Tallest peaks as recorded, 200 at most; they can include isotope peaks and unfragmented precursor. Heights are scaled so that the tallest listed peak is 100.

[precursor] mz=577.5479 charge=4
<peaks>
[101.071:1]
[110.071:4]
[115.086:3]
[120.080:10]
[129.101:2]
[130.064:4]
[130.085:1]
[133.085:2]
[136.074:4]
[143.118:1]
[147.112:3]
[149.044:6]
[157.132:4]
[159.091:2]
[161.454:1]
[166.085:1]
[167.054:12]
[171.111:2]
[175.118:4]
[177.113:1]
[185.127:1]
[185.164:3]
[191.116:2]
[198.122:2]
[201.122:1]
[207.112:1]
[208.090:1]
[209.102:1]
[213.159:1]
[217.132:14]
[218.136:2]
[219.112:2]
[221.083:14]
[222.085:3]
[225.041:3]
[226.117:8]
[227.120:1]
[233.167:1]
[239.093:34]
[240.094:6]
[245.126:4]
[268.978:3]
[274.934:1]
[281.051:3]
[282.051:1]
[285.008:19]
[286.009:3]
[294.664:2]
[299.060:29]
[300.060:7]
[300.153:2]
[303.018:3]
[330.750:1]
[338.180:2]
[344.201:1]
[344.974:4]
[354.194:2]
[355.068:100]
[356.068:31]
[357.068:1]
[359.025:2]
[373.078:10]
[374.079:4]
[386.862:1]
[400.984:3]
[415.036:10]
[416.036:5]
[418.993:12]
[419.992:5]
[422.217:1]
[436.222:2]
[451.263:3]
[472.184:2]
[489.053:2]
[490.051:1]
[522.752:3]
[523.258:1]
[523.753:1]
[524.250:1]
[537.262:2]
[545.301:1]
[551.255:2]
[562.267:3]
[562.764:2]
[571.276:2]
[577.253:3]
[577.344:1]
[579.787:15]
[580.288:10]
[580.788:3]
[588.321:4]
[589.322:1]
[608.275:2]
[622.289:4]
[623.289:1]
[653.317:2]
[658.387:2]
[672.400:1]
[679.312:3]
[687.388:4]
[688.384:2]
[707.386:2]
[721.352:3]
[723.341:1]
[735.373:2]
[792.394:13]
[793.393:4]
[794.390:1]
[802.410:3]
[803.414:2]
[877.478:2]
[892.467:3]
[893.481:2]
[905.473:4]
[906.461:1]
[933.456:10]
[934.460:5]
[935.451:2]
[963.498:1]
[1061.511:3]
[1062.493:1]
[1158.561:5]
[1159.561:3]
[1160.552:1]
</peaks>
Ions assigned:
| m/z | ion |
|---|---|
| 175.118 | y1 |
| 338.180 | y2 |
| 451.263 | y3 |
| 588.321 | y4 |
| 294.664 | y4(2+) |
| 687.388 | y5 |
| 344.201 | y5(2+) |
| 802.410 | y6 |
| 933.456 | y7 |
| 1061.511 | y8 |
| 1158.561 | y9 |
| 579.787 | y9(2+) |
| 386.862 | y9(3+) |
| 653.317 | y10(2+) |
| 185.127 | b2 |
| 300.153 | b3 |
| 622.289 | b6 |
| 735.373 | b7 |
| 792.394 | b8 |
| 905.473 | b9 |
| 522.752 | y8-NH3(2+) |
| 571.276 | y9-NH3(2+) |
| 157.132 | a2 |
| 877.478 | a9 |
| 472.184 | PQMD internal |
| 101.071 | Imm-Q |
| 110.071 | Imm-H |
| 120.080 | Imm-F |
| 136.074 | Imm-Y |
| 523.258 | y8-NH3(2+)+i |
| 580.288 | y9(2+)+i |
| 580.788 | y9(2+)+2i |
| 589.322 | y4+i |
| 623.289 | b6+i |
| 793.393 | b8+i |
| 794.390 | b8+2i |
| 803.414 | y6+i |
| 934.460 | y7+i |
| 1159.561 | y9+i |
Best candidate: ALDAHNIGIPFPQMDVHLYR
Assignment confidence: 0.99
Next best: none in contention
Modifications: none | Error: -0.2 ppm | Bond coverage: 16 of 19 | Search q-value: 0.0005

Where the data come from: The peptides result from digestion with trypsin. Source instrument: Q Exactive HF-X.